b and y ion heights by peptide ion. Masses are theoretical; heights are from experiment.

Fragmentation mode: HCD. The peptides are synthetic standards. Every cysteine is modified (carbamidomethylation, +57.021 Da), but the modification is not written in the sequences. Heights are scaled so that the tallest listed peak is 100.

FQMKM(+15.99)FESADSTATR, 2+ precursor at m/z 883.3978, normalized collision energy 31
175.119|8% y1
276.134|100% b2
276.167|8% y2
407.175|19% b3
535.283|59% y5
650.310|14% y6
680.314|27% y12^2
682.305|7% b5
721.348|9% y7
745.834|36% y13^2
808.380|50% y8
937.422|39% y9
1084.491|79% y10
1231.512|40% b10
1231.526|40% y11

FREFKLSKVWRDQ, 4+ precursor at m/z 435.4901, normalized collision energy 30
147.076|14% y1
152.592|1% b2^2
217.113|2% b3^2
262.103|4% y2
302.646|2% y4^2
304.177|21% b2
344.526|2% y8^3
346.203|3% b8^3
352.180|8% y5^2
354.695|9% b5^2
379.226|16% b9^3
387.224|6% y9^3
411.237|19% b6^2
416.227|18% y6^2
418.204|27% y3
433.219|65% b3
436.247|56% y10^3
441.252|3% b10^3
454.753|9% b7^2
459.743|41% y7^2
493.286|3% b11^3
516.285|62% y8^2
518.801|45% b8^2
531.295|4% y12^3
531.628|31% b12^3
568.335|5% b9^2
580.288|36% b4
604.284|100% y4
653.867|1% y10^2
703.352|32% y5
708.383|19% b5
796.439|1% y12^2
821.467|5% b6
831.447|4% y6
908.499|3% b7
918.479|5% y7
1031.563|1% y8

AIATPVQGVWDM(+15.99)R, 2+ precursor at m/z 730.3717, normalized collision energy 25
175.119|3% y1
185.128|30% b2
256.166|26% b3
322.154|13% y2
357.213|36% b4
437.181|5% y3
454.208|3% y7^2
454.266|1% b5
503.742|1% y8^2
552.269|82% y9^2
553.334|3% b6
602.793|35% y10^2
623.261|14% y4
638.311|7% y11^2
681.393|3% b7
694.853|2% y12^2
722.329|3% y5
738.414|1% b8
779.350|22% y6
837.483|3% b9
907.409|16% y7
1006.477|5% y8
1023.562|1% b10
1103.530|100% y9
1138.589|1% b11
1204.578|9% y10
1275.615|14% y11

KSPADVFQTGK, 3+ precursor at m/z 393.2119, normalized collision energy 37
147.113|78% y1
157.097|12% b3^2
204.134|74% y2
216.134|20% b2
305.182|100% y3
313.187|13% b3
384.224|19% b4
433.241|20% y4
499.251|76% b5
580.309|50% y5
598.320|14% b6
679.377|5% y6

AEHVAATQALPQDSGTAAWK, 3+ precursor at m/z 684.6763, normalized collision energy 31
147.113|28% y1
159.094|14% Imm-W
201.087|5% b2
333.192|11% y2
338.146|13% b3
340.672|6% b7^2
404.701|32% b8^2
437.214|17% b4
440.220|24% b9^2
475.266|6% y4
508.251|17% b5
530.757|96% y10^2
579.289|28% b6
680.336|19% b7
710.347|6% b14^2
720.367|20% y7
789.381|8% b16^2
808.395|39% b8
808.407|39% y16^2
835.394|29% y8
879.432|85% b9
926.471|11% y18^2
963.453|18% y9
992.516|20% b10
1060.506|100% y10

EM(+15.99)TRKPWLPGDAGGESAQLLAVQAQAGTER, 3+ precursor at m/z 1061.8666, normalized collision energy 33
175.119|11% y1
277.085|3% b2
304.162|3% y2
405.209|2% y3
430.715|2% y8^2
462.231|13% y4
515.767|2% y10^2
529.776|2% b8^2
533.268|17% y5
534.234|5% b4
661.326|17% y6
662.329|12% b5
664.327|8% b11^2
732.363|36% y7
756.867|4% b14^2
821.388|8% b15^2
860.422|59% y8
864.904|7% b16^2
900.423|8% b17^2
945.461|8% b7
959.490|53% y9
964.452|26% b18^2
1020.994|15% b19^2
1030.528|100% y10
1058.545|41% b8
1063.527|17% y22^2
1077.536|8% b20^2
1113.055|8% b21^2
1143.612|65% y11
1162.589|3% b22^2
1256.696|29% y12
1327.646|6% b11
1384.754|17% y13
1398.683|2% b12
1455.791|7% y14
1542.823|9% y15

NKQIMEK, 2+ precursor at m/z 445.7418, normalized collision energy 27
147.113|61% y1
243.145|20% b2
276.155|28% y2
371.204|19% b3
388.720|46% y6^2
407.196|34% y3
484.288|14% b4
520.280|41% y4
648.339|100% y5
744.371|11% b6
776.433|14% y6

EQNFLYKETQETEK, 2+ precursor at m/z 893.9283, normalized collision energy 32
147.113|26% y1
258.108|39% b2
276.155|17% y2
372.151|37% b3
377.203|41% y3
496.748|3% y8^2
506.246|18% y4
519.220|29% b4
578.280|3% y9^2
632.304|16% b5
634.304|13% y5
634.822|5% y10^2
708.356|18% y11^2
735.352|41% y6
765.378|29% y12^2
795.367|7% b6
829.407|15% y13^2
864.395|62% y7
992.490|70% y8
1052.505|9% b8
1153.552|5% b9
1155.553|100% y9
1268.637|54% y10
1281.611|3% b10
1415.705|17% y11
1529.748|16% y12

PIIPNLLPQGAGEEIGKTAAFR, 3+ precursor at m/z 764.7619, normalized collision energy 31
175.119|3% y1
211.144|100% b2
322.187|1% y2
324.228|25% b3
375.716|1% y7^2
432.259|1% y8^2
464.262|3% y4
496.780|1% y9^2
535.324|4% b5
561.301|1% y10^2
565.309|6% y5
589.812|2% y11^2
625.330|1% y12^2
648.408|5% b6
653.841|4% y13^2
693.404|2% y6
717.870|2% y14^2
750.426|12% y7
761.492|6% b7
766.397|82% y15^2
822.939|16% y16^2
863.510|5% y8
879.481|4% y17^2
936.502|4% y18^2
985.029|67% y19^2
992.552|4% y9
1041.571|7% y20^2
1121.595|2% y10
1178.616|6% y11
1249.654|2% y12
1306.675|7% y13
1434.734|2% y14
1531.786|36% y15
1644.870|1% y16